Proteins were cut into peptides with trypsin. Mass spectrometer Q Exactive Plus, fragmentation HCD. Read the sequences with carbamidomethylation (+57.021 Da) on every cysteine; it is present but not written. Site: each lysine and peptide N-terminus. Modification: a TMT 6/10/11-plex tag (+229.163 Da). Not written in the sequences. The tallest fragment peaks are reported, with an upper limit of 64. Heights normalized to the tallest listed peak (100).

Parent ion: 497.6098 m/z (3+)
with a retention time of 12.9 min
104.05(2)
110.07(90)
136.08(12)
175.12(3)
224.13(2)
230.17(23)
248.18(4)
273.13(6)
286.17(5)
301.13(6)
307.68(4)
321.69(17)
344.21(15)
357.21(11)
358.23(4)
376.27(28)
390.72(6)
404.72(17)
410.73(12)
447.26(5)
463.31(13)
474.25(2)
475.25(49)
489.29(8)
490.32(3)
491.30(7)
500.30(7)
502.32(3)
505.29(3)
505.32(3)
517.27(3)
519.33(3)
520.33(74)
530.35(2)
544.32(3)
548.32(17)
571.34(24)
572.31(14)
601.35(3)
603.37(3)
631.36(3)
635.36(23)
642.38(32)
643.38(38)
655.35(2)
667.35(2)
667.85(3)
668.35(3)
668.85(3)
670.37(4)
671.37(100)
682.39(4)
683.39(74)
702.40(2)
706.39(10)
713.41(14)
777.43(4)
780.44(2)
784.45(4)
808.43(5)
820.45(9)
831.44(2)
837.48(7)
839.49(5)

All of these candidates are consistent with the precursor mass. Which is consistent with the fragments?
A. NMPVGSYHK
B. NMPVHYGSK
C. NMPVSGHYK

B, peptide NMPVHYGSK. In terms of matched b and y ions, the counts are 7 for A, 12 for B and 7 for C.

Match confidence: 0.99
Explained peaks: 104.05 = imm. M; 110.07 = imm. H; 136.08 = imm. Y; 230.17 = whole tag; 273.13 = int HY-CO; 301.13 = int HY; 344.21 = b1; 376.27 = y1; 404.72 = b5(2+); 410.73 = y5(2+); 447.26 = a2; 463.31 = y2; 475.25 = b2; 502.32 = y3-H2O; 520.33 = y3; 572.31 = b3; 643.38 = a4; 671.37 = b4; 683.39 = y4; 780.44 = a5; 808.43 = b5; 820.45 = y5